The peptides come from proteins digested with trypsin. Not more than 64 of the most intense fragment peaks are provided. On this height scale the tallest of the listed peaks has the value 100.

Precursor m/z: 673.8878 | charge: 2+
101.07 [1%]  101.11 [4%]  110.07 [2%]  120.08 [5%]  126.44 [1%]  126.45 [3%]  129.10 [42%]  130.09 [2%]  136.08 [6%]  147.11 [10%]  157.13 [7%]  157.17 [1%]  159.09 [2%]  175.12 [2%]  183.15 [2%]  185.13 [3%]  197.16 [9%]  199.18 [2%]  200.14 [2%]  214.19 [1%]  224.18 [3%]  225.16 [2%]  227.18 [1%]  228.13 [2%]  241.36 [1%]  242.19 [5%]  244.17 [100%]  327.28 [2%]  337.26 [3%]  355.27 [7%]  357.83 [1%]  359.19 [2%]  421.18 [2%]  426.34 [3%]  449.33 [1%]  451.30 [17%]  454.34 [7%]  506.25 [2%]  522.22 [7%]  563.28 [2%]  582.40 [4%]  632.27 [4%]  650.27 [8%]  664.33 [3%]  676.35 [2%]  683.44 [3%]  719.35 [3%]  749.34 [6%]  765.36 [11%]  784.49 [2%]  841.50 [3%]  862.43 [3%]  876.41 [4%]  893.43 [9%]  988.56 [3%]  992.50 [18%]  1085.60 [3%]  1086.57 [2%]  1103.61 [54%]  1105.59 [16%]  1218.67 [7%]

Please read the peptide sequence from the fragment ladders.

Neutral mass 1345.761 Da (precursor m/z 673.8878, 2+).

y series, C-terminal end first, starting from the mass of water plus a proton (19.018):
y1 147.11: +128.09 = K
y2 244.17: +97.06 = P
y3 359.19: +115.02 = D
y5 563.28: +204.09 = a gap that could be F + G
y6 664.33: +101.05 = T
y8 893.43: +229.10 = a gap that could be Q + T
y9 992.50: +99.07 = V
y10 1105.59: +113.09 = L/I
y11 1218.67: +113.08 = L/I
Difference between MH+ and the last y ion: 128.10 = K

b series read N-terminus first; origin at a proton (1.007):
b2 242.19: +241.18 = a gap that could be K + L/I
b3 355.27: +113.08 = L/I
b4 454.34: +99.07 = V
b5 582.40: +128.06 = Q
b6 683.44: +101.04 = T
b7 784.49: +101.05 = T
b ion 1103.61: +319.12 = residues left unassigned
MH+ - H2O - last b ion: 225.15 = a gap that could be K + P

These steps get as far as KLLVQTT{204.09}DPK, leaving the gaps open. Leu and Ile weigh the same, so both are written L.

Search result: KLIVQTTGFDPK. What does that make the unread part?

204.09 = GF (calculated 204.090)
The whole peptide comes to 1345.761 Da, against 1345.761 measured.

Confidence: confident
What each peak is: y(1) (147.11); y(2) (244.17); y(3) (359.19); y(5) (563.28); y(6) (664.33); y(8) (893.43); y(9) (992.50); y(10) (1105.59); y(11) (1218.67); b(2) (242.19); b(3) (355.27); b(4) (454.34); b(5) (582.40); b(6) (683.44); b(7) (784.49); b(10) (1103.61); y(1)-H2O (129.10); y(1)-NH3 (130.09); y(8)-NH3 (876.41); b(2)-H2O (224.18); b(2)-NH3 (225.16); b(3)-H2O (337.26); b(10)-H2O (1085.60); b(10)-NH3 (1086.57); a(1) (101.11); a(2) (214.19); a(3) (327.28); a(4) (426.34); internal-LI-CO (199.18); internal-VQ-CO (200.14); internal-LI (227.18); internal-VQ (228.13); Imm-Q (101.07); Imm-F (120.08)